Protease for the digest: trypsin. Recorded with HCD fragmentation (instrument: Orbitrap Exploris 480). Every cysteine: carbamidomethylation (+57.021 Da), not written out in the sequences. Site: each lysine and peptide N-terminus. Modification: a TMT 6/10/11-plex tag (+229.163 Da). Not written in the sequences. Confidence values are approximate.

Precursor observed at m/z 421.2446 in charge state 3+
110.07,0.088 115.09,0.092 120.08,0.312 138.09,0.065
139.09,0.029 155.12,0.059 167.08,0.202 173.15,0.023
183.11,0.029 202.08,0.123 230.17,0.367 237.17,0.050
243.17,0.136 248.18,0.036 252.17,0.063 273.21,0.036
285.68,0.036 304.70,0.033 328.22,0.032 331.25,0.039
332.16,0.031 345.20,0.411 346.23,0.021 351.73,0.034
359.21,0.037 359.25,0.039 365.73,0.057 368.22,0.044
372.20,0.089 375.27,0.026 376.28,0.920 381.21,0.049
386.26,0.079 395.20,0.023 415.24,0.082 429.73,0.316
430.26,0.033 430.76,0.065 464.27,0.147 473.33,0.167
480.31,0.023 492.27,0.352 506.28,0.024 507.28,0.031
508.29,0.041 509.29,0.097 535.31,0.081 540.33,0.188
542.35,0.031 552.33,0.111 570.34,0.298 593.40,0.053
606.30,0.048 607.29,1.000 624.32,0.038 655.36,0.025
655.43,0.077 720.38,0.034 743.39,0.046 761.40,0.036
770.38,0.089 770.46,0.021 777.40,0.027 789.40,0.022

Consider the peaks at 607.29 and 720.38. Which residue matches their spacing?
A difference of 113.09 is observed; it matches leucine or isoleucine (L/I), residue mass 113.08.

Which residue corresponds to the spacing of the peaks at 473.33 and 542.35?
The spacing comes out at 69.02. That corresponds to serine (S) with dehydration, residue mass 69.02.

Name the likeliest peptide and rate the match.
DFDLS[-18.0106]PK 90%

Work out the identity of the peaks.
* 120.08 = immonium F
* 139.09 = S[-18.0106]P-CO internal
* 155.12 = LS[-18.0106]-CO internal
* 167.08 = S[-18.0106]P internal
* 183.11 = LS[-18.0106] internal
* 230.17 = intact tag
* 237.17 = y2²⁺
* 328.22 = y4²⁺
* 345.20 = b1
* 359.25 = y1-NH3
* 376.28 = y1
* 415.24 = parent-H2O³⁺
* 464.27 = a2
* 473.33 = y2
* 492.27 = b2
* 542.35 = y3
* 607.29 = b3
* 655.43 = y4
* 720.38 = b4
* 761.40 = a5
* 770.46 = y5
* 789.40 = b5

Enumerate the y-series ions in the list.
y1, y2, y3, y4 and y5.